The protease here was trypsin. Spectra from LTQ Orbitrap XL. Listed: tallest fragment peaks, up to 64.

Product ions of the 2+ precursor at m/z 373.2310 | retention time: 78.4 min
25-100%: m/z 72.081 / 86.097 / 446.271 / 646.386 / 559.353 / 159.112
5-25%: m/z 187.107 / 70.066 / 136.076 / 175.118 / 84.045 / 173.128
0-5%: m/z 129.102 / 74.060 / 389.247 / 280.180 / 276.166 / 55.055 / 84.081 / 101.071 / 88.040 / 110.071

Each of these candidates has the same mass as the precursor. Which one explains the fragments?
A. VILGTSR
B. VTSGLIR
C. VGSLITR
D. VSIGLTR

(D)

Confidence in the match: almost certain
Marked peaks: 72.08 -> Imm-V, 86.10 -> Imm-L/I, 446.27 -> y4, 646.39 -> y6, 559.35 -> y5, 159.11 -> a2, 187.11 -> b2, 175.12 -> y1, 74.06 -> Imm-T, 389.25 -> y3, 280.18 -> y5++, 276.17 -> y2